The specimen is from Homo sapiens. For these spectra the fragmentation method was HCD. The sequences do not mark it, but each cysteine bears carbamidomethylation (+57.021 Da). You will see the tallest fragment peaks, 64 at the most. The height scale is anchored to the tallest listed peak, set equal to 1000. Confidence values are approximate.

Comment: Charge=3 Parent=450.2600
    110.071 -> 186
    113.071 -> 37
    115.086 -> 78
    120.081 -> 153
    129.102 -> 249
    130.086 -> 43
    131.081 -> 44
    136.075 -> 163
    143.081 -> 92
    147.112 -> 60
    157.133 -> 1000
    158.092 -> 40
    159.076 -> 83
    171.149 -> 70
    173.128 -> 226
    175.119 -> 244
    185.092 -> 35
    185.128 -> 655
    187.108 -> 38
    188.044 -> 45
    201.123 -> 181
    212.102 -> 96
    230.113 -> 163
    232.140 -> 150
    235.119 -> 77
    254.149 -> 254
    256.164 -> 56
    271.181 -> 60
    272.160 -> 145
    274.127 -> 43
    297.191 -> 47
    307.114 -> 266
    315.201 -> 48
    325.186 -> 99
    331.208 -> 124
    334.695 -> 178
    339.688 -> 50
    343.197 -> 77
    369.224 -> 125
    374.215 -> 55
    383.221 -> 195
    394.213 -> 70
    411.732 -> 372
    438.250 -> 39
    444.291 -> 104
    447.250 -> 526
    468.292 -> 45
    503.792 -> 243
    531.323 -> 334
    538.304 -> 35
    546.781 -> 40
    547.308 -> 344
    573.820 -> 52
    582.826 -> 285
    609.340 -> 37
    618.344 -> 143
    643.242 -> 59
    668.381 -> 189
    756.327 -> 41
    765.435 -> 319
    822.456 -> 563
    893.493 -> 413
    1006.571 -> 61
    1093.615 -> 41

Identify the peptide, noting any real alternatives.
LAASLAGPHSIVGR
Certainty: 99%
Also possible: none

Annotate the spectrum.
{"y1": 175.119, "y2": 232.140, "y3": 331.208, "y4": 444.291, "y5": 531.323, "y6": 668.381, "y6++": 334.695, "y7": 765.435, "y7++": 383.221, "y8": 822.456, "y8++": 411.732, "y9": 893.493, "y9++": 447.250, "y10": 1006.571, "y10++": 503.792, "y11": 1093.615, "y11++": 547.308, "y12++": 582.826, "y13++": 618.344, "b2": 185.128, "b3": 256.164, "b4": 343.197, "y1-NH3": 158.092, "y7-H2O++": 374.215, "y11-H2O++": 538.304, "y12-H2O++": 573.820, "y13-H2O++": 609.340, "b4-H2O": 325.186, "a2": 157.133, "a4": 315.201, "int AA-CO": 115.086, "int AS-CO": 131.081, "int AA": 143.081, "int AS": 159.076, "int SL-CO": 173.128, "int SL": 201.123, "int AAS-H2O": 212.102, "int AAS": 230.113, "int PH": 235.119, "int ASL-H2O": 254.149, "int ASL": 272.160, "immonium H": 110.071}